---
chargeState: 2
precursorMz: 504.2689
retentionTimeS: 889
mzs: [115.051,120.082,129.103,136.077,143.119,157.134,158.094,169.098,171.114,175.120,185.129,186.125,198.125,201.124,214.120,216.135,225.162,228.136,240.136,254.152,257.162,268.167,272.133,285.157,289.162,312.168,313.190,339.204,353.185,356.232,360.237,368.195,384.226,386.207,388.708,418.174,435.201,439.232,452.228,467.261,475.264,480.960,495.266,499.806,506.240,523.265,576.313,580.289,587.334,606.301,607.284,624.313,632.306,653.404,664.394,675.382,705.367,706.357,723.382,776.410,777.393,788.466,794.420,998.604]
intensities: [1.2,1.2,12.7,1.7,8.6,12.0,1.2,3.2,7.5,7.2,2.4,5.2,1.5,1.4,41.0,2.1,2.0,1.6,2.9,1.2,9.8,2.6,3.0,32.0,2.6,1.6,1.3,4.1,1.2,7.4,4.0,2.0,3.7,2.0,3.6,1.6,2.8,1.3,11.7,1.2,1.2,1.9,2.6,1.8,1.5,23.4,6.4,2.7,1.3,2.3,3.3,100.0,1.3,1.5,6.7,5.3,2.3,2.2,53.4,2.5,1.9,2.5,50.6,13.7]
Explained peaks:
y5: 624.313
y6: 723.382
y7: 794.420
b3: 214.120
b4: 285.157
y4: 523.265
y3: 452.228
a4: 257.162
int VA-CO: 143.119
int VA: 171.114
a5: 356.232
y1: 175.120
a3: 186.125
b5: 384.226
y7-H2O(2+): 388.708
y5-NH3: 607.284
y3-NH3: 435.201
y2: 289.162
precursor-H2O(2+): 495.266
y7-H2O: 776.410
y6-H2O: 705.367
y5-H2O: 606.301
y6-NH3: 706.357
y7-NH3: 777.393
immonium Y: 136.077
int GVA: 228.136
y4-NH3: 506.240
int VT: 201.124
b2: 115.051
y1-NH3: 158.094
y6-H2O(2+): 353.185
b6-H2O: 467.261
Sequence: GGVAVTAYNR (99%)
Elemental formula: C43H70N14O14 | Precursor error: +3.6 ppm | Backbone bonds with an ion: 8 of 9 | Source protein: 6-phosphogluconate dehydrogenase (Decarboxylating) (gnd, A0A4P6HNX9) | Observed mass: 1006.523 Da | Stretches of unproven order: none

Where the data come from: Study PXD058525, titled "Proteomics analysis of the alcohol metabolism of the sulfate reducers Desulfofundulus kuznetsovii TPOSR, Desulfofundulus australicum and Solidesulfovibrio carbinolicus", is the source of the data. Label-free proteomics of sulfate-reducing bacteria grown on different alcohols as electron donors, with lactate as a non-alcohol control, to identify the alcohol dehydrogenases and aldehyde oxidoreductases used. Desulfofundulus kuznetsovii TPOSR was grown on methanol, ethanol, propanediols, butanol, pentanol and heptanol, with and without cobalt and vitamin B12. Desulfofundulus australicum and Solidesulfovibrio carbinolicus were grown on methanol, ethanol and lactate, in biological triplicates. Sample conditions: material: cells; genotype: wild type; treatment: electron donor: methanol; dose: 20 mM; medium: sulfate basal medium with cobalt and vitamin B12; time: mid-exponential phase. Proteolysis was carried out with trypsin. Instrument: Orbitrap Exploris 480; fragmentation: HCD.